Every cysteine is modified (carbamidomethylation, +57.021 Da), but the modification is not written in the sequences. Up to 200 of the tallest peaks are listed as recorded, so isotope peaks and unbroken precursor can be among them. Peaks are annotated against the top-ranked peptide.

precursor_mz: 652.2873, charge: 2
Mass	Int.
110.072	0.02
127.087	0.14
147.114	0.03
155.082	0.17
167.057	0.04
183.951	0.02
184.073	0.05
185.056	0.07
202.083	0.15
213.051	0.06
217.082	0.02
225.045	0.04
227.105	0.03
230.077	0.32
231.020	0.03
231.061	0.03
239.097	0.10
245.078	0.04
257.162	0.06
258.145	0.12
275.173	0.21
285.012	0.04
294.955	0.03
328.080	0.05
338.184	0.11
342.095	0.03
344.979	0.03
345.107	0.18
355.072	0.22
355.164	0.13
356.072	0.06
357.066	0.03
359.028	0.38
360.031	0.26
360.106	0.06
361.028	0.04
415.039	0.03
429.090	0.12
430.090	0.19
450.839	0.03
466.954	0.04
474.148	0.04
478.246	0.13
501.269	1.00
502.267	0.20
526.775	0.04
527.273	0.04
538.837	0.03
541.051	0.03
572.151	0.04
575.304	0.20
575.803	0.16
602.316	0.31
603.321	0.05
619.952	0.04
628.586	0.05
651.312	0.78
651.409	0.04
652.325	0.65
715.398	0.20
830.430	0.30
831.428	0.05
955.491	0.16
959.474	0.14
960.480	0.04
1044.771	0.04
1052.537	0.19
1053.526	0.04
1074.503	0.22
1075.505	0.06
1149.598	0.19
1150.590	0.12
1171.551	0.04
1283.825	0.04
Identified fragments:
y1 147.114
a2 202.083
b2-NH3 213.051
internal DE-CO 217.082
internal PE 227.105
b2 230.077
internal DD 231.061
internal DE 245.078
y2-H2O 257.162
y2-NH3 258.145
y2 275.173
b3-NH3 328.080
internal DDE-H2O 342.095
b3 345.107
internal PEQ 355.164
internal DDE 360.106
b4 474.148
y4 501.269
y4 iso1 502.267
b5-NH3 572.151
y5 602.316
y5 iso1 603.321
y6 715.398
y7 830.430
y7 iso1 831.428
y8 959.474
y8 iso1 960.480
y9 1074.503
y9 iso1 1075.505
Peptide matches:
1) NDDEDLTPEQK (prob. 0.99)
Molecular formula: C52H82N14O25; Precursor mass error: +1.9 ppm; Matched intensity: 44%; Cleavages seen: 8 of 10; From protein: Transcription factor 4 (TCF4, P15884); Location: 548-558; Protein's organism: Homo sapiens; Precursor neutral mass: 1302.560 Da; Stretches of unproven order: N1-D2, P8-E9

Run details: Taxonomy: Homo sapiens. For these spectra the fragmentation method was HCD.